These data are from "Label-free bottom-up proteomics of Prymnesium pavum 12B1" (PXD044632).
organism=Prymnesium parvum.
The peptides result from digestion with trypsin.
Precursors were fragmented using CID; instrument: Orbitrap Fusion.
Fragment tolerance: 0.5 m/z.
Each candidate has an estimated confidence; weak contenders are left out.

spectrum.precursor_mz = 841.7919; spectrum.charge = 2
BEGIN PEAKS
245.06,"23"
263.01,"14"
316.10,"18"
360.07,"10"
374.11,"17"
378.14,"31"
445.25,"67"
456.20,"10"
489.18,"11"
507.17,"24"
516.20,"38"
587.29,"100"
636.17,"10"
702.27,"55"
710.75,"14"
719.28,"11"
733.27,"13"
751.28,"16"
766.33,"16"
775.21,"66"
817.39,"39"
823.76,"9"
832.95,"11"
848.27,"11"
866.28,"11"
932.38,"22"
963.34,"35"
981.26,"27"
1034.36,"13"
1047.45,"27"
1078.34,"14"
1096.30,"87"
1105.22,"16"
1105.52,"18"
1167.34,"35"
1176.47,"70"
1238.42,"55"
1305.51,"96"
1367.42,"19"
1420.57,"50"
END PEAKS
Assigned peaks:
263.01: y(2) +ED
378.14: y(3) +D
507.17: y(4) +E
636.17: y(5) +E
751.28: y(6) +D
866.28: y(7) +D
981.26: y(8) +D
1096.30: y(9) +D
1167.34: y(10) +A
1238.42: y(11) +A
1367.42: y(12) +E
316.10: b(3) +MAL
445.25: b(4) +E
516.20: b(5) +A
587.29: b(6) +A
702.27: b(7) +D
817.39: b(8) +D
932.38: b(9) +D
1047.45: b(10) +D
1176.47: b(11) +E
1305.51: b(12) +E
1420.57: b(13) +D
245.06: y(2)-H2O
360.07: y(3)-H2O
489.18: y(4)-H2O
733.27: y(6)-H2O
848.27: y(7)-H2O
1078.34: y(9)-H2O
832.95: precursor-H2O²⁺
Leading candidate: MALEAADDDDEEDED - 99%
Chemical formula: C64H95N15O36S; Theoretical neutral mass: 1681.5785 Da; Mass error: -5.5 ppm; Matched intensity: 82%; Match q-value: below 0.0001; Source protein: Large ribosomal subunit protein uL18 C-terminal eukaryotes domain-containing protein (AB1Y20_023237, A0AB34JFM4); Location: 288-302; Organism: Prymnesium parvum; Neutral mass: 1681.569 Da